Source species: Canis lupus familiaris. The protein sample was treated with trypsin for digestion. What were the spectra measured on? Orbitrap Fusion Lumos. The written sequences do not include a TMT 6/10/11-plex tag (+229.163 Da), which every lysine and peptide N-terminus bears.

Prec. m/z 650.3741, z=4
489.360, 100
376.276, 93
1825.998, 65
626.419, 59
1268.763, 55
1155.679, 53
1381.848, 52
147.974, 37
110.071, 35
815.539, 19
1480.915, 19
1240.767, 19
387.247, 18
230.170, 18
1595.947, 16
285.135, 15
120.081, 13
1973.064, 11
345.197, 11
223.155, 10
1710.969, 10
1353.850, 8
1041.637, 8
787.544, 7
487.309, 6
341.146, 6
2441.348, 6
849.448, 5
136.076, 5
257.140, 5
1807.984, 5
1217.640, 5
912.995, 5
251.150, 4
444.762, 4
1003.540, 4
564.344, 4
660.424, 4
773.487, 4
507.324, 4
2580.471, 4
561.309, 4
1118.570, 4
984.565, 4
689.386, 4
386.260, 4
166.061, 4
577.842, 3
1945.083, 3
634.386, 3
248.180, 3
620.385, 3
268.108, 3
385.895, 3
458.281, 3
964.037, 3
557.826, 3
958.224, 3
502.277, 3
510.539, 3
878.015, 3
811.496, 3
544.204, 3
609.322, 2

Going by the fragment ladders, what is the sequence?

Since the precursor at m/z 650.3741 has charge 4+, its neutral mass is 2597.467 Da.

y ions: C-terminus first, starting mass water plus a proton (19.018):
y1 376.276: +357.258 = K(+229.16)
y2 489.360: +113.084 = L/I
y3 626.419: +137.059 = H
y4 773.487: +147.068 = F
y6 1003.540: +230.053 = maybe D + D
y7 1118.570: +115.030 = D
y8 1217.640: +99.070 = V
Between the last y ion and the whole peptide (MH+): 1380.83 = an unassigned stretch

b-ion series, N-terminus onward, starting at 1.007 (a proton):
b1 345.197: +344.190 = D with the terminal +229.16
b2 458.281: +113.084 = L/I
b3 815.539: +357.258 = K(+229.16)
b5 1041.637: +226.098 = perhaps E + P (order unknown)
b6 1155.679: +114.042 = N
b7 1268.763: +113.084 = L/I
b8 1381.848: +113.085 = L/I
b9 1480.915: +99.067 = V
b10 1595.947: +115.032 = D
b11 1710.969: +115.022 = D
b12 1825.998: +115.029 = D
b13 1973.064: +147.066 = F
Last b -> MH+ - H2O (whole peptide): 607.40 = an unassigned stretch

Together the steps give DLK<226.098>NLLVDDDFHLK, with each open stretch written as its mass. L = Leu or Ile.

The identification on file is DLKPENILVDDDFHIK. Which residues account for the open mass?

226.098 = PE (calculated 226.095)
Calculated mass 2597.467 Da; observed 2597.467 Da.

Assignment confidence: high
Assigned peaks: {"imm. H": 110.071, "imm. F": 120.081, "internal-HI-CO": 223.155, "whole tag": 230.170, "internal-HI": 251.150, "internal-FH-CO": 257.140, "internal-FH": 285.135, "internal-PEN": 341.146, "b1": 345.197, "y1": 376.276, "y4²⁺": 387.247, "y5²⁺": 444.762, "b2": 458.281, "y2": 489.360, "y6²⁺": 502.277, "y8²⁺": 609.322, "y3": 626.419, "y4": 773.487, "a3": 787.544, "b3": 815.539, "y6": 1003.540, "b5": 1041.637, "y7": 1118.570, "b6": 1155.679, "y8": 1217.640, "a7": 1240.767, "b7": 1268.763, "a8": 1353.850, "b8": 1381.848, "b9": 1480.915, "b10": 1595.947, "b11": 1710.969, "b12-H2O": 1807.984, "b12": 1825.998, "b13": 1973.064}